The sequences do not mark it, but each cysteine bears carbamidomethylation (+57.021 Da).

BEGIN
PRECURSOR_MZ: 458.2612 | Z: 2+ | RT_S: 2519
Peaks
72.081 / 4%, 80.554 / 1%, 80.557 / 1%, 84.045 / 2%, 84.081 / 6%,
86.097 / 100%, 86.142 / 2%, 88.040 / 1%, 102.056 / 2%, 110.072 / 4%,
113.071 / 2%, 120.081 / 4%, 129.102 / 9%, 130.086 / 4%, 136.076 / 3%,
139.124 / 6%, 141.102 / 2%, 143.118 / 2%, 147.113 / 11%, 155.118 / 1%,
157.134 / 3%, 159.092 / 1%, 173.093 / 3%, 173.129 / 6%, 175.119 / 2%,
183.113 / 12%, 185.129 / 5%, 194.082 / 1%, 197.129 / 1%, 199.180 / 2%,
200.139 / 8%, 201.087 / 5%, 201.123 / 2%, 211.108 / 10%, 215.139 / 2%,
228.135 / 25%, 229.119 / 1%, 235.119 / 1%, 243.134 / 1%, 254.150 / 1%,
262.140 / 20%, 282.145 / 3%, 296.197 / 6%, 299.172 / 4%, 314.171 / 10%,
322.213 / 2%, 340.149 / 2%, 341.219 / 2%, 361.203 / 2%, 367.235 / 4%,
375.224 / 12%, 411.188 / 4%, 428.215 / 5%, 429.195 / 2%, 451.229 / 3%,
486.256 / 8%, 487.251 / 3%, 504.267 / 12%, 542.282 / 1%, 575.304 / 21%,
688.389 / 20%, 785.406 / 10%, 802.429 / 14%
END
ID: LNLAEIDK
P(correct): 99%
Close rivals: none found
PTMs: none | Precursor error: +0.6 ppm | Share of listed intensity explained: 79% | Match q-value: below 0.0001 | Source protein: Carbamate kinase (yqeA, A0A0B7GV03) | Location: 251-258 | Precursor neutral mass: 914.508 Da
Peak annotations: 147.113 [y(1) +K] | 262.140 [y(2) +D] | 375.224 [y(3) +I] | 504.267 [y(4) +E] | 575.304 [y(5) +A] | 688.389 [y(6) +L] | 802.429 [y(7) +N] | 228.135 [b(2) +LN] | 341.219 [b(3) +L] | 129.102 [y(1)-H2O] | 130.086 [y(1)-NH3] | 486.256 [y(4)-H2O] | 785.406 [y(7)-NH3] | 211.108 [b(2)-NH3] | 200.139 [a(2)] | 157.134 [internal LA-CO] | 173.093 [internal AE-CO] | 185.129 [internal LA] | 201.087 [internal AE] | 201.123 [internal ID-CO] | 215.139 [internal EI-CO] | 229.119 [internal ID] | 243.134 [internal EI] | 299.172 [internal NLA] | 314.171 [internal LAE] | 428.215 [internal NLAE] | 84.045 [imm E-H2O] | 84.081 [imm K-NH3] | 86.097 [imm L/I] | 88.040 [imm D] | 102.056 [imm E]

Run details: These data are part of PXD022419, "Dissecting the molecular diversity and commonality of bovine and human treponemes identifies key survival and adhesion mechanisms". Recorded for this sample: organism: Treponema phagedenis; material: cell pellet. Proteins were cut into peptides with trypsin. Source instrument: Q Exactive.